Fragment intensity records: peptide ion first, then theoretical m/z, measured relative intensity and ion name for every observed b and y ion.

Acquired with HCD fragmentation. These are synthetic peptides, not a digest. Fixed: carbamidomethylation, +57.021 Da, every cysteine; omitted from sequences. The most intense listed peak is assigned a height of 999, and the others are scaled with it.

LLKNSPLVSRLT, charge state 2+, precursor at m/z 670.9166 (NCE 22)
(469.3133 125) b4; (476.2827 125) y4; (556.3453 250) b5; (557.8326 999) y10(2+); (611.3875 250) b11(2+); (614.3746 125) y11(2+);
(785.4880 375) y7; (872.5200 250) y8; (986.5629 624) y9

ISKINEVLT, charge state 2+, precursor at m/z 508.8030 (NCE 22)
(120.0655 390) y1; (201.1234 60) b2; (233.1496 430) y2; (329.2183 30) b3; (343.1976 20) b6(2+); (392.7318 390) b7(2+);
(442.3024 40) b4; (449.2738 430) b8(2+); (461.2606 20) y4; (556.3453 30) b5; (685.3879 170) b6; (784.4564 999) b7;
(816.4825 90) y7; (897.5404 470) b8; (903.5146 120) y8

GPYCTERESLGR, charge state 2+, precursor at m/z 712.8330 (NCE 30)
(155.0815 809) b2; (175.1190 949) y1; (232.1404 250) y2; (318.1448 310) b3; (345.2245 100) y3; (359.2037 410) y6(2+);
(432.2565 999) y4; (474.2489 90) y8(2+); (478.1755 110) b4; (540.7244 80) b9(2+); (554.2642 300) y9(2+); (561.2991 410) y5;
(597.2664 60) b10(2+); (635.7959 200) y10(2+); (708.2657 180) b6; (717.4002 420) y6; (864.3669 100) b7; (993.4095 460) b8;
(1080.4415 270) b9; (1193.5255 270) b10; (1250.5470 699) b11

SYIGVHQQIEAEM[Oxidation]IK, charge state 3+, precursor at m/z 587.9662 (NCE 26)
(147.1128 30) y1; (251.1026 240) b2; (260.1969 20) y2; (364.1867 10) b3; (407.2323 30) y3; (457.2299 10) b8(2+);
(536.2748 10) y4; (607.3120 50) y5; (621.8110 140) y10(2+); (671.3452 30) y11(2+); (699.8559 500) y12(2+); (736.3546 120) y6;
(756.3979 999) y13(2+); (837.9296 30) y14(2+); (849.4387 40) y7; (913.4526 20) b8; (977.4972 40) y8; (1105.5558 50) y9

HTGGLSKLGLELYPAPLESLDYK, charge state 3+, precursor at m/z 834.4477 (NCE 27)
(147.1128 20) y1; (239.1139 160) b2; (310.1761 100) y2; (425.2031 20) y3; (466.2408 40) b5; (482.7529 80) y8(2+);
(538.2871 50) y4; (547.3036 80) b11(2+); (553.2729 30) b6; (566.7979 160) y10(2+); (603.8457 230) b12(2+); (625.3192 40) y5;
(648.3295 70) y11(2+); (681.3679 30) b7; (685.3774 380) b13(2+); (733.9037 30) b14(2+); (754.3618 30) y6; (769.4223 70) b15(2+);
(794.4519 20) b8; (825.9349 10) y14(2+); (874.4907 10) b17(2+); (964.4986 250) y8; (1035.5356 70) y9; (1093.6000 30) b11;
(1096.5835 50) b21(2+); (1103.6039 20) y20(2+); (1132.1146 90) y21(2+); (1132.5885 999) y10; (1182.6385 60) y22(2+); (1206.6841 50) b12;
(1295.6519 140) y11; (1369.7474 110) b13; (1408.7358 60) y12; (1537.7784 30) y13; (1707.8840 10) y15

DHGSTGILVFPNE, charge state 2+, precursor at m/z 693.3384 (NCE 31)
(148.0604 10) y1; (253.0931 40) b2; (262.1034 170) y2; (310.1146 20) b3; (359.1561 999) y3; (391.1956 30) b8(2+);
(397.1466 30) b4; (440.7298 20) b9(2+); (498.1943 20) b5; (506.2245 300) y4; (555.2158 80) b6; (668.2998 250) b7;
(781.3839 320) b8; (880.4523 400) b9; (1027.5208 260) b10

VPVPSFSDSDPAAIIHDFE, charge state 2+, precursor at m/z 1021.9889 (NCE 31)
(148.0604 30) y1; (197.1284 999) b2; (296.1969 320) b3; (393.2496 50) b4; (410.1558 20) y3; (480.2816 50) b5;
(547.2147 669) y4; (627.3501 30) b6; (660.2988 300) y5; (773.3828 130) y6; (817.4147 40) b16(2+); (829.4091 40) b8;
(844.4199 100) y7; (874.3941 649) y16(2+); (915.4570 30) y8; (923.9283 60) y17(2+); (948.4623 30) b18(2+); (972.4547 60) y18(2+);
(1012.5098 629) y9; (1031.4680 240) b10; (1127.5367 50) y10; (1214.5688 110) y11; (1270.5950 100) b13; (1329.5957 50) y12;
(1383.6791 70) b14; (1416.6278 120) y13; (1496.7632 50) b15; (1563.6962 40) y14; (1650.7281 40) y15; (1747.7810 170) y16

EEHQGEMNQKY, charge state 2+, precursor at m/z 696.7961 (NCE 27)
(182.0812 50) y1; (259.0925 30) b2; (310.1761 380) y2; (396.1514 310) b3; (438.2347 60) y3; (524.2100 250) b4;
(542.2116 80) b9(2+); (552.2776 90) y4; (567.7535 999) y9(2+); (581.2314 70) b5; (606.2591 330) b10(2+); (632.2748 210) y10(2+);
(683.3181 140) y5; (710.2740 170) b6; (812.3607 30) y6; (841.3145 210) b7; (869.3822 490) y7; (955.3574 250) b8;
(997.4407 280) y8; (1083.4160 649) b9; (1134.4996 60) y9